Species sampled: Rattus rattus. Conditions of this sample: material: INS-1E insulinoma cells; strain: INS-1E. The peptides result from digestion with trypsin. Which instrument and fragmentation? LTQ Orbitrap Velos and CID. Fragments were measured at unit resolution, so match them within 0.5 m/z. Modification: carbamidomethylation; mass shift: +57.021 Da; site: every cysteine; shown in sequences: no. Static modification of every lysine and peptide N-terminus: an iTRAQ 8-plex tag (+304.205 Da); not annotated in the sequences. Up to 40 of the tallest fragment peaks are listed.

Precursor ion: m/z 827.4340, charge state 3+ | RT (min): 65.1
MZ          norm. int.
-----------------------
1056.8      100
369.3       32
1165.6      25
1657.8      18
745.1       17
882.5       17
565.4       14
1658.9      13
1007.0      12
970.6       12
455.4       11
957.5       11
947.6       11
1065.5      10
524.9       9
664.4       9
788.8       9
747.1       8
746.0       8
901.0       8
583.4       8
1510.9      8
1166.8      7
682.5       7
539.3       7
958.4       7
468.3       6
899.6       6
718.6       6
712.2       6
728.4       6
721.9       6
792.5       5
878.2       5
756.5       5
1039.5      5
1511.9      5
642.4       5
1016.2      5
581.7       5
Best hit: TSLIM[Oxidation]SLVSEEFPEEVPPR (highly likely)
Formula: C103[13C]7H178N25[15N]O36S | Calculated mass: 2479.2823 Da | Explained intensity: 56% | Backbone bonds with an ion: 6 of 18 | Protein match: Mitochondrial Rho GTPase (Rhot1, A1L1L6) | Position in protein: 31-49
Annotated peaks:
1056.8 b16++
369.3 y3+
1165.6 b8+
1657.8 b12+
1658.9 b12+ isotope
1007.0 b15++
970.6 y8+
747.1 b11-H2O++
583.4 b8++
1510.9 b11+
1166.8 b8+ isotope
682.5 b10-H2O++
468.3 y4+
878.2 b13++
1511.9 b11+ isotope